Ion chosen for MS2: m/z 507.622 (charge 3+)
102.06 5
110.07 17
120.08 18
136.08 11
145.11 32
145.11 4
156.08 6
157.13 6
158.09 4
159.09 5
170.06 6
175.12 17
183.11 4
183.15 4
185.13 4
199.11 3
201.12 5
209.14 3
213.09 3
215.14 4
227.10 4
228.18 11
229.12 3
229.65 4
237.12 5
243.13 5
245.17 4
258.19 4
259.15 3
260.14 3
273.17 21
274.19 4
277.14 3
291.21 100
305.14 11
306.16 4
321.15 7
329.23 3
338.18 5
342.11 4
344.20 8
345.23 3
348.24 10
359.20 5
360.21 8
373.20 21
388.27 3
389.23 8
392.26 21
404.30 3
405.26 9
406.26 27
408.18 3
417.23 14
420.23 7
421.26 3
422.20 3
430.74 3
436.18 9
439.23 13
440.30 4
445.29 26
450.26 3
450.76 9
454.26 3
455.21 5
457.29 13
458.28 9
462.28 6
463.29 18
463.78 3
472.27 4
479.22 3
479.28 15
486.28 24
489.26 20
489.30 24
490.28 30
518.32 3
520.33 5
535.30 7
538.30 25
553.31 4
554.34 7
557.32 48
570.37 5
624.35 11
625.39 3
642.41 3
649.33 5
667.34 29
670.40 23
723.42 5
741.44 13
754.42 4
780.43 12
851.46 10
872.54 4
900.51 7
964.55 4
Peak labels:
mz,ion
175.12,y1
338.18,y2
439.23,y3
538.30,y4
667.34,y5
780.43,y6
851.46,y7
964.55,y8
259.15,b1
373.20,b2
486.28,b3
557.32,b4
670.40,b5
741.44,b6
158.09,y1-NH3
321.15,y2-NH3
422.20,y3-NH3
649.33,y5-H2O
417.23,y7-H2O^2+
723.42,b6-H2O
458.28,a3
102.06,immonium E
136.08,immonium Y
145.11,intact tag
Putative peptide: [iTRAQ4plex]-NNIALALEVTYR - 99%
Modified residues: an iTRAQ 4-plex tag on the N-terminus
Intensity explained: 34%
Bond coverage: 11 of 11
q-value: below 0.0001
Taxon: Mus musculus
Neutral mass: 1519.844 Da
Residues whose order the peaks leave open: none

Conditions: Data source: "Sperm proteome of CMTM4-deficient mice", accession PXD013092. The sample derives from Mus musculus. Sample details: material: sperm; itraq mix: Cmtm4 knockout and wild type. Peptides were generated by digestion with trypsin. Which instrument? Q Exactive.